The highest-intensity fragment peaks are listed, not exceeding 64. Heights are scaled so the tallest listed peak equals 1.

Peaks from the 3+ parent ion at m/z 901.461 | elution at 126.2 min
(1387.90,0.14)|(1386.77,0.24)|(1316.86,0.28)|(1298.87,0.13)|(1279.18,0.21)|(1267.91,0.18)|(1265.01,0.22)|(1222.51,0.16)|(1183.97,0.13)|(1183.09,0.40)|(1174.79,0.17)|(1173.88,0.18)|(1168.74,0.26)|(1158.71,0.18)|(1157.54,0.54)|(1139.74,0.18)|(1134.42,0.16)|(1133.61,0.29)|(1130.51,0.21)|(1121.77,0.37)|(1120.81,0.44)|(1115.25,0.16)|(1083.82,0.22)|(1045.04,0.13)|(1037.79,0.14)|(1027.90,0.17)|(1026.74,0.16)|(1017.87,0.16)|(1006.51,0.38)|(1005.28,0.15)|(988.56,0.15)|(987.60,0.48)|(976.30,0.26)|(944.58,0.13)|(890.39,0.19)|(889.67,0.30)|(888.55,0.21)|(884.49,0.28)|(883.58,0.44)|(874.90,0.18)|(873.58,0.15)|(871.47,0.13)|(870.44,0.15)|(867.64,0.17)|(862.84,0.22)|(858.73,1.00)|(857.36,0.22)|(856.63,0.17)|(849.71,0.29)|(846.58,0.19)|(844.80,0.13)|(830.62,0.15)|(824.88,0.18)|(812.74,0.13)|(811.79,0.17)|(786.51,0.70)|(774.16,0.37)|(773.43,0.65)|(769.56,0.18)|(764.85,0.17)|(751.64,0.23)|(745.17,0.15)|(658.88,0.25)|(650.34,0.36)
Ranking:
1. SEAGVGQSTAVGIGGDPVNGTNFIDVLK (90%)
Molecular formula: C116H188N32O42
Monoisotopic mass: 2701.3559 Da
Bonds covered: 11 of 27
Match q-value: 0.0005
Precursor neutral mass: 2701.361 Da
Termini: one end was not made by the enzyme
Order taken from the database: S1-V5, G6-Q7, S8-A10, G12-I13, G15-D16, P17-V18, G20-I24, D25-V26, L27-K28
Fragment annotation: 1006.51 = y_9; 1120.81 = y_10; 1316.86 = y_12; 745.17 = y_14^2+; 773.43 = y_15^2+; 858.73 = y_17^2+; 1037.79 = y_21^2+; 1130.51 = y_23^2+; 888.55 = b_10; 987.60 = b_11; 1157.54 = b_13; 1386.77 = b_16; 1115.25 = b_24^2+; 1222.51 = b_26^2+; 1298.87 = y_12-H2O; 870.44 = b_10-H2O; 1139.74 = b_13-H2O; 988.56 = b_11 13C; 1121.77 = y_10 13C; 1158.71 = b_13 13C; 1387.90 = b_16 13C

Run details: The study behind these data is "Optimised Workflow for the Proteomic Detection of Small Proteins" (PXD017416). Species: Bacillus subtilis subsp. subtilis str. 168. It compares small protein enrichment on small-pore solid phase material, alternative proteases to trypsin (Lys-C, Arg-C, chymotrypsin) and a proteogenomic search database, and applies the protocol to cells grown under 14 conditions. Conditions of this sample: strain: 168 trp+; material: cells; extract: trypsin digest; method: LTQ Orbitrap Elite, CID. The enzyme used for digestion was trypsin. Fragmentation | CID. MS2 resolution: low (0.5 m/z tolerance).